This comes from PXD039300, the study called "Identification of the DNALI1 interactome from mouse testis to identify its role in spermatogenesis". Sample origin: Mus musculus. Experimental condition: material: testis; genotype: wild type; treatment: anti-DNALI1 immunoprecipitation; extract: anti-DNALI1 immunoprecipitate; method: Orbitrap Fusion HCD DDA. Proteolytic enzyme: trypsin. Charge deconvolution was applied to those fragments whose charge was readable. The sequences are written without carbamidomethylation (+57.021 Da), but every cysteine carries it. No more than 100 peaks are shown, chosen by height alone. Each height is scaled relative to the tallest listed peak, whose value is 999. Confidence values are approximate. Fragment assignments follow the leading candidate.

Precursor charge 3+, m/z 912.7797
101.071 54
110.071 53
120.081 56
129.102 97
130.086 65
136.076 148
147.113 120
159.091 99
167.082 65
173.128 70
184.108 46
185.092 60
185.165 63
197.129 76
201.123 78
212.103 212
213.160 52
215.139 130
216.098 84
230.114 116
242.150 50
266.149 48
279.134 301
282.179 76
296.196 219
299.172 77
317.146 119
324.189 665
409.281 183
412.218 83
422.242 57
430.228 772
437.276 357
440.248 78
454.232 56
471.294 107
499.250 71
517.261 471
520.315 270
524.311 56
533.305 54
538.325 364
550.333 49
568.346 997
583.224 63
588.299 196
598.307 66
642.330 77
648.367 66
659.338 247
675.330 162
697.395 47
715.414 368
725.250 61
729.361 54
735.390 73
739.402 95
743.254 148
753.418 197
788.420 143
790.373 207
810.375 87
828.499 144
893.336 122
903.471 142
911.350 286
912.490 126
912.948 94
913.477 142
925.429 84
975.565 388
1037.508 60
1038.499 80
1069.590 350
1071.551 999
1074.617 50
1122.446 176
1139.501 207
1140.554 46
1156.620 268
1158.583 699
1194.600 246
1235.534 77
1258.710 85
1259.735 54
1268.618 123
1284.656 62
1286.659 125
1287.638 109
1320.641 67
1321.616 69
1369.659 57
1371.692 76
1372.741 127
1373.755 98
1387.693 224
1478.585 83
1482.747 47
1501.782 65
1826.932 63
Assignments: 110.071 = immonium H; 120.081 = immonium F; 129.102 = y1-H2O; 130.086 = y1-NH3; 147.113 = y1; 212.103 = internal-GGP; 266.149 = internal-PAP; 422.242 = internal-PPNI; 454.232 = internal-PNLE; 471.294 = y4; 568.346 = y5; 583.224 = b4; 715.414 = y6; 725.250 = b5-H2O; 743.254 = b5; 828.499 = y7; 893.336 = b7-H2O; 975.565 = y8; 1074.617 = y9; 1122.446 = b9; 1235.534 = b10; 1258.710 = y11; 1372.741 = y13; 1373.755 = y13 iso1; 1478.585 = b13; 1501.782 = y14
Call: ECHK(+27.99)CPAPNLEGGPSVFIFPPNIK (very likely, 90%)
Modifications: formylation on K4; Formula: C123H186N32O35S2; Order taken from the database: E1-K4, P6-N9, P14-S15, P21-I23